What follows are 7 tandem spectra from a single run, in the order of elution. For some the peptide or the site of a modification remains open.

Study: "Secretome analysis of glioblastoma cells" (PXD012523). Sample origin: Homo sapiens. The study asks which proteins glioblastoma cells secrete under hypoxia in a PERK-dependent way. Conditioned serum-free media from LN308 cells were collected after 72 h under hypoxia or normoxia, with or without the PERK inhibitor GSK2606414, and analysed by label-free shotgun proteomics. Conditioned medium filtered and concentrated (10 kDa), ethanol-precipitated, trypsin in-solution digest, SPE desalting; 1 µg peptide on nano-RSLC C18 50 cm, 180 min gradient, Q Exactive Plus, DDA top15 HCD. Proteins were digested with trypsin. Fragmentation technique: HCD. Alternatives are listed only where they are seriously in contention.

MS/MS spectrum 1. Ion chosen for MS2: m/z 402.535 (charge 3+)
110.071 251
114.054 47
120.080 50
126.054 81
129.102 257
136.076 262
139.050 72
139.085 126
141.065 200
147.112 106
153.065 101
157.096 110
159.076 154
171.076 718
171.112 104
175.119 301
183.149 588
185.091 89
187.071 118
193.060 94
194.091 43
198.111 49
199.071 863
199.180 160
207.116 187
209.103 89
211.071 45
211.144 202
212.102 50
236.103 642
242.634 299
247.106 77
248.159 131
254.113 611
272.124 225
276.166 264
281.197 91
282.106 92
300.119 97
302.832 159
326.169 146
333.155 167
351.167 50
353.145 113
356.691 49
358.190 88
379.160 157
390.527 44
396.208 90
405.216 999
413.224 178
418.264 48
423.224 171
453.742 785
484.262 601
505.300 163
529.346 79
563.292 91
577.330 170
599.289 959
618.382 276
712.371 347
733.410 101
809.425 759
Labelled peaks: 175.119 (y1); 276.166 (y2); 413.224 (y3); 207.116 (y3^2); 484.262 (y4); 242.634 (y4^2); 599.289 (y5); 712.371 (y6); 356.691 (y6^2); 809.425 (y7); 405.216 (y7^2); 453.742 (y8^2); 302.832 (y8^3); 199.071 (b2); 300.119 (b3); 198.111 (y3-18^2); 396.208 (y7-18^2); 282.106 (b3-18); 379.160 (b4-18); 114.054 (a1); 171.076 (a2); 272.124 (a3); 141.065 (int(GT-18)); 159.076 (int(GT)); 183.149 (int(PI-28)); 187.071 (int(DA)); 209.103 (int(AH)); 211.144 (int(PI)); 326.169 (int(PID)); 423.224 (int(PPID)); 110.071 (imm H)
Putative peptide: (+26.02)-DGTPPIDAHTR
Conf.: 0.85

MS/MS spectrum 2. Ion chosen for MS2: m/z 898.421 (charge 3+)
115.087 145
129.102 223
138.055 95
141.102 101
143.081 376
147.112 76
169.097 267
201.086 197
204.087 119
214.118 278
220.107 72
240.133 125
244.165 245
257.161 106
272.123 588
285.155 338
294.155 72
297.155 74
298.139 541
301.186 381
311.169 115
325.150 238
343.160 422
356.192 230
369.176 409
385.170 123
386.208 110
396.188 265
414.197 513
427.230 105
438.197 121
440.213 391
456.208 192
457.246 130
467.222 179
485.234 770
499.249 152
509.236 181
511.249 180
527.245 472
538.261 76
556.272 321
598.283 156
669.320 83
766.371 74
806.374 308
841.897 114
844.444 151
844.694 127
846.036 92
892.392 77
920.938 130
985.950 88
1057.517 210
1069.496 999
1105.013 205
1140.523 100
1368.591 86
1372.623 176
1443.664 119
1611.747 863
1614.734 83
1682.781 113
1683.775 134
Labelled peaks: 147.112 (y1); 244.165 (y2); 1057.517 (y9); 1372.623 (y12); 1443.664 (y13); 1611.747 (y15); 806.374 (y15^2); 1682.781 (y16); 841.897 (y16^2); 920.938 (y18^2); 1069.496 (y21^2); 1105.013 (y22^2); 1140.523 (y23^2); 143.081 (b2); 272.123 (b3); 343.160 (b4); 414.197 (b5); 485.234 (b6); 556.272 (b7); 129.102 (y1-18); 598.283 (y5-18); 325.150 (b4-18); 396.188 (b5-18); 467.222 (b6-18); 538.261 (b7-18); 115.087 (a2); 141.102 (int(AP-28)); 169.097 (int(AP)); 201.086 (int(AE)); 214.118 (int(AAA)); 240.133 (int(AAP)); 285.155 (int(AAAA)); 297.155 (int(PAAG)); 298.139 (int(PAE)); 311.169 (int(AAAP)); 369.176 (int(APAE)); 385.170 (int(PAES)); 456.208 (int(PAESA)); 527.245 (int(PAESAA)); 1683.775 (y16 iso1)
Putative peptide: AAEAAAAPAESAAPAAGEEPSKEEGE(+57.02)PK
Conf.: 0.25
Could also be: AAEAAAAPAESAAPAAGEEPSKEE(+57.02)GEPK (prob. 0.20); AAEAAAAPAESAAPAAGEEPSK(+57.02)EEGEPK (prob. 0.15); AAEAAAAPAESAAPAAGEEPSKE(+57.02)EGEPK (prob. 0.05)
Too few site-determining ions to place the modification firmly.

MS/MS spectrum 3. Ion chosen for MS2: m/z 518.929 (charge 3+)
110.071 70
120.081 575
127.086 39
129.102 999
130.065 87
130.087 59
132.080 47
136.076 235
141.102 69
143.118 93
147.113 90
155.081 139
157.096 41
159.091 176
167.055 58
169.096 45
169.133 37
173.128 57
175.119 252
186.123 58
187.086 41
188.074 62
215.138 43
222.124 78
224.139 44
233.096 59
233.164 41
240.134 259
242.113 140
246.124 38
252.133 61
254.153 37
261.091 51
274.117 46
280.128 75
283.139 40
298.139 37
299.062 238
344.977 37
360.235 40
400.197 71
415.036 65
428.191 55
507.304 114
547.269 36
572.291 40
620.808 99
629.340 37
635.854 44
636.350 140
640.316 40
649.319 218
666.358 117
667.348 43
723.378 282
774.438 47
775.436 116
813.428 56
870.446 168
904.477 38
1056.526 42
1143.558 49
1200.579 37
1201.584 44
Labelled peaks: 175.119 (y1); 360.235 (y2); 507.304 (y3); 254.153 (y3^2); 636.350 (y4); 723.378 (y5); 870.446 (y6); 1056.526 (y7); 1143.558 (y8); 1200.579 (y9); 649.319 (y10^2); 640.316 (y10-18^2); 240.134 (b2-18); 169.096 (b3-18^2); 242.113 (int(PGS)); 428.191 (int(PGSW)); 120.081 (imm F); 159.091 (imm W); 1201.584 (y9 iso1)
Putative peptide: EKPGSWFSEFK(+57.02)R
Conf.: 0.90

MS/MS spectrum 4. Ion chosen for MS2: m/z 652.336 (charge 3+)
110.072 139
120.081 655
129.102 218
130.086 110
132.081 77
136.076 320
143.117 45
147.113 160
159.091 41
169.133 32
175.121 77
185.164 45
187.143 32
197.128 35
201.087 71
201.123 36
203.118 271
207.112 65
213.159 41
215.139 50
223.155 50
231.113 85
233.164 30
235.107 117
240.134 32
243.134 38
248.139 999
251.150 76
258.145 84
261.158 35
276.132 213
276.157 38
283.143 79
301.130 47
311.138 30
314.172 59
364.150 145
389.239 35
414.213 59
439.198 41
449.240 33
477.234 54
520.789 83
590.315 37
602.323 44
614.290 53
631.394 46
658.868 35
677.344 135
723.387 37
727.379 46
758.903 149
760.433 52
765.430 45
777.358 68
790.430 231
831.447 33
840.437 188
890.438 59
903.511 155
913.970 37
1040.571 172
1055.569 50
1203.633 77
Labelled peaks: 147.113 (y1); 276.157 (y2); 389.239 (y3); 590.315 (y5); 677.344 (y6); 790.430 (y7); 903.511 (y8); 1040.571 (y9); 520.789 (y9^2); 1203.633 (y10); 602.323 (y10^2); 658.868 (y11^2); 723.387 (y12^2); 758.903 (y13^2); 913.970 (y15^2); 276.132 (b2); 439.198 (b3); 129.102 (y1-18); 130.086 (y1-17); 258.145 (y2-18); 248.139 (a2); 201.087 (int(AE)); 201.123 (int(IS)); 207.112 (int(YA-28)); 215.139 (int(EL-28)); 223.155 (int(HI-28)); 235.107 (int(YA)); 243.134 (int(EL)); 251.150 (int(HI)); 283.143 (int(FY-28)); 301.130 (int(YH)); 311.138 (int(FY)); 314.172 (int(AEL)); 364.150 (int(YAE)); 414.213 (int(LYH)); 477.234 (int(YAEL)); 110.072 (imm H); 120.081 (imm F); 136.076 (imm Y)
Putative peptide: (+57.02)-AFYAELYHIISSNLEK
Conf.: 0.85

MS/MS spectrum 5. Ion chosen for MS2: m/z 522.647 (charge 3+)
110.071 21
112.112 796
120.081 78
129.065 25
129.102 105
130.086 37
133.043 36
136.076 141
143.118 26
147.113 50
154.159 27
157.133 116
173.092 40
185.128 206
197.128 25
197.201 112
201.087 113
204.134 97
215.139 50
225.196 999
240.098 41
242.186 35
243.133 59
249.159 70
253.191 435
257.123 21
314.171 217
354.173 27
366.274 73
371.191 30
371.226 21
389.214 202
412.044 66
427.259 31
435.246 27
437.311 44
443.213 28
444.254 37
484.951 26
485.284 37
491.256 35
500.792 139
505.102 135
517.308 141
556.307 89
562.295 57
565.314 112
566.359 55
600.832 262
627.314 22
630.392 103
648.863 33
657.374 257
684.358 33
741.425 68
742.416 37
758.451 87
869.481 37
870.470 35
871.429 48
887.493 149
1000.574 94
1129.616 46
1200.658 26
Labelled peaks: 147.113 (y1); 204.134 (y2); 389.214 (y4); 517.308 (y5); 630.392 (y6); 758.451 (y7); 887.493 (y8); 444.254 (y8^2); 1000.574 (y9); 500.792 (y9^2); 1129.616 (y10); 565.314 (y10^2); 1200.658 (y11); 600.832 (y11^2); 657.374 (y12^2); 253.191 (b2); 366.274 (b3); 437.311 (b4); 566.359 (b5); 129.102 (y1-18); 130.086 (y1-17); 741.425 (y7-17); 869.481 (y8-18); 870.470 (y8-17); 435.246 (y8-18^2); 556.307 (y10-18^2); 648.863 (y12-17^2); 112.112 (a1); 225.196 (a2); 157.133 (int(LA-28)); 173.092 (int(AE-28)); 185.128 (int(LA)); 201.087 (int(AE)); 215.139 (int(EL-28)); 242.186 (int(LK)); 243.133 (int(EL)); 314.171 (int(LAE)); 371.191 (int(LEQ)); 443.213 (int(AELE))
Putative peptide: (+26.02)-ILLAELEQLKGQGK
Conf.: 0.80

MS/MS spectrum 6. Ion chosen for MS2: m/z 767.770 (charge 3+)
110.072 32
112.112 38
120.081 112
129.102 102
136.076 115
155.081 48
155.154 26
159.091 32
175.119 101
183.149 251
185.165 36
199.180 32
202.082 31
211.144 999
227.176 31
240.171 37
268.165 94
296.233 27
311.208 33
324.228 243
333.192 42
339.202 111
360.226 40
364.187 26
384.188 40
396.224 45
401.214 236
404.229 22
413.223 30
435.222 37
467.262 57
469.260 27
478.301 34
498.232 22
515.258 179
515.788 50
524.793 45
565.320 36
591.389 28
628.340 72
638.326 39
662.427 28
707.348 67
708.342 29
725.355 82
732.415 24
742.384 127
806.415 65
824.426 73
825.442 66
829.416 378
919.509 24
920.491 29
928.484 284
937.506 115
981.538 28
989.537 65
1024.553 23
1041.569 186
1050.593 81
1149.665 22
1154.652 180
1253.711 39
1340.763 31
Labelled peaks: 175.119 (y1); 401.214 (y3); 515.258 (y4); 628.340 (y5); 742.384 (y6); 829.416 (y7); 928.484 (y8); 1041.569 (y9); 1154.652 (y10); 1253.711 (y11); 1340.763 (y12); 989.537 (y20^2); 211.144 (b2); 324.228 (b3); 478.301 (b5); 591.389 (b6); 662.427 (b7); 384.188 (y3-17); 498.232 (y4-17); 725.355 (y6-17); 112.112 (a1); 183.149 (a2); 296.233 (a3); 155.081 (int(PG)); 199.180 (int(LL-28)); 202.082 (int(NS)); 227.176 (int(LL)); 268.165 (int(IPG)); 339.202 (int(AIPG)); 396.224 (int(PGLAG)); 467.262 (int(PGLAGA))
Putative peptide: (+26.02)-IAIPGLAGAGNSVLLVSNLNPER
Conf.: 0.90

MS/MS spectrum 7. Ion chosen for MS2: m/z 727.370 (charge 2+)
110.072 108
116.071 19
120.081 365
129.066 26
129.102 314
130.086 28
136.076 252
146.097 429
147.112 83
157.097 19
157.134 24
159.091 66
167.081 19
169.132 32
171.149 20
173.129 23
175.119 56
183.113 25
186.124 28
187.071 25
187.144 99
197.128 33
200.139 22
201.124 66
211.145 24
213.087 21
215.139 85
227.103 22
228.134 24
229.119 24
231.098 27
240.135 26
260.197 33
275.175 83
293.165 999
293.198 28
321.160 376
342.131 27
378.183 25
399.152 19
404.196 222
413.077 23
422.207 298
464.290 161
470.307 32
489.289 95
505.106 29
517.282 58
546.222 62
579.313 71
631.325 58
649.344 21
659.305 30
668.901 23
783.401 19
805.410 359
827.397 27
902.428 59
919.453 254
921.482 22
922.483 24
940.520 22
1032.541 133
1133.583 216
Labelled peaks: 147.112 (y1); 260.197 (y2); 464.290 (y4); 579.313 (y5); 805.410 (y7); 919.453 (y8); 1032.541 (y9); 1133.583 (y10); 321.160 (b2); 422.207 (b3); 649.344 (b5); 129.102 (y1-18); 130.086 (y1-17); 902.428 (y8-17); 404.196 (b3-18); 517.282 (b4-18); 631.325 (b5-18); 146.097 (a1); 293.165 (a2); 187.144 (int(TI-28)); 197.128 (int(TI-18)); 200.139 (int(IN-28)); 215.139 (int(TI)); 227.103 (int(PE)); 228.134 (int(IN)); 342.131 (int(PED)); 399.152 (int(PEDG)); 546.222 (int(PEDGF)); 659.305 (int(PEDGFI)); 120.081 (imm F)
Putative peptide: (+26.02)-FFTINPEDGFIK
Conf.: 0.80